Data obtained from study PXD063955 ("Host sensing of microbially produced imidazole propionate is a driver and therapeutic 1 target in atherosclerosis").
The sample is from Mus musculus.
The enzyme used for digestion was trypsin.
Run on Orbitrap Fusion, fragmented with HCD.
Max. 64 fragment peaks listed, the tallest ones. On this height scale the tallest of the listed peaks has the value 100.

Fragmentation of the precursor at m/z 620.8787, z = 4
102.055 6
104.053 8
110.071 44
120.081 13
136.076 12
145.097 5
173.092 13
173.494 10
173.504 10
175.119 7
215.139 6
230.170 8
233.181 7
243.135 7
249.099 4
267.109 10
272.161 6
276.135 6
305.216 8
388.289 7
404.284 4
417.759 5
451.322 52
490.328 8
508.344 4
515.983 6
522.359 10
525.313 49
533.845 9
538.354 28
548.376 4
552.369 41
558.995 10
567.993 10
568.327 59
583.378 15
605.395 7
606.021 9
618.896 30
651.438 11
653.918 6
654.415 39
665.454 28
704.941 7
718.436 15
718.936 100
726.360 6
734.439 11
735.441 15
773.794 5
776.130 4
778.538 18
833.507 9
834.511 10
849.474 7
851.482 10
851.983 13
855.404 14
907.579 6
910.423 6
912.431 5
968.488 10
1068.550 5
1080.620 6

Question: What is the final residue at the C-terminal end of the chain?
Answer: Lysine (K).

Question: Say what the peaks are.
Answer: y1 +K[TMTpro] (451.322), y2 +T (552.369), y3 +L (665.454), y4 +I (778.538), y5 +E (907.579), b3++ +[TMTpro]-K[TMTpro]LE (490.328), b4++ +S (533.845), b5++ +V (583.378), b6++ +A (618.896), b7++ +A (654.415), b8++ +E (718.936), b9+++ +H (525.313), b10++ +E (851.983), b10+++ (568.327), b11+++ +I (606.021), LT internal (215.139), LE internal (243.135), EH-H2O internal (249.099), EH internal (267.109), imm(E) (102.055), imm(H) (110.071), intact tag (305.216)

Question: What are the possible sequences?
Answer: [TMTpro]-K[TMTpro]LESVAAEHEILTK[TMTpro]
Certainty: high
Close rivals: none found

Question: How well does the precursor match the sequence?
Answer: The calculated m/z is 620.8781, so the error is +1.0 ppm.

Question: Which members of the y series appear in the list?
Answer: y1, y2, y3, y4 and y5.

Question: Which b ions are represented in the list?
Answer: b3, b4, b5, b6, b7, b8, b9, b10 and b11.